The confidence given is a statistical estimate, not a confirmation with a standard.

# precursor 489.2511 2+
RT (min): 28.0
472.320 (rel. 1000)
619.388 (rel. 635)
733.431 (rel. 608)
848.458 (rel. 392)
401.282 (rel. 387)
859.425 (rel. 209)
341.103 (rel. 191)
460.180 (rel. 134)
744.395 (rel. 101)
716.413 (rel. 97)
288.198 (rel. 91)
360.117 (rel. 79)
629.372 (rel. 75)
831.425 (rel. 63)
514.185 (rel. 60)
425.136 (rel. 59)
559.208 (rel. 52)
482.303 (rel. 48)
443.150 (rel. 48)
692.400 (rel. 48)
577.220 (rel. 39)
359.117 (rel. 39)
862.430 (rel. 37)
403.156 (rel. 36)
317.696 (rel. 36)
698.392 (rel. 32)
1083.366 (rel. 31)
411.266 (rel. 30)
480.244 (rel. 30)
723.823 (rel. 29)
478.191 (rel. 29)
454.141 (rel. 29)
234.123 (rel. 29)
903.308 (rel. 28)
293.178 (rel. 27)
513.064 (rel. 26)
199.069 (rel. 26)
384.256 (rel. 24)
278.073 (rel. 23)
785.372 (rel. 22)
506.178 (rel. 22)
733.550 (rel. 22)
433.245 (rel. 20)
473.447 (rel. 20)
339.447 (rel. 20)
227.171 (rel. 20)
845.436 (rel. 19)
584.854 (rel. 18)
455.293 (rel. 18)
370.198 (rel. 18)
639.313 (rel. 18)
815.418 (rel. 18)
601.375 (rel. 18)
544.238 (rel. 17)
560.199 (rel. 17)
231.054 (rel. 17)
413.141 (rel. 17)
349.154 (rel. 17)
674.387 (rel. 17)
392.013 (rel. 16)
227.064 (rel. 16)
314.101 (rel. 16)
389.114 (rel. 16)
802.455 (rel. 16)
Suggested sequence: EDNFALLR, probability 99%
Modifications: none | Chemical formula: C43H68N12O14 | Share of listed intensity explained: 68% | Backbone bonds with an ion: 6 of 7 | Protein: Ras-GAP domain-containing protein (PDIGIT_LOCUS7701, A0A9W4XK75) | Protein's organism: Periconia digitata | Measured neutral mass: 976.488 Da
Fragment matches:
ion	m/z
b2-H2O	227.064
y2	288.198
b3-H2O	341.103
b3	359.117
y3-NH3	384.256
y3	401.282
y4-NH3	455.293
y4	472.320
a4	478.191
precursor-H2O++	480.244
b4	506.178
b5-H2O	559.208
b5-NH3	560.199
b5	577.220
y5	619.388
y6	733.431
b7-H2O	785.372
y7-NH3	831.425
y7	848.458

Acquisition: Organism of origin: Periconia digitata. Sample details: strain: Y3 (CNCM I-4278); material: mycelium. Proteins were subjected to digestion with trypsin. Spectra from timsTOF Pro.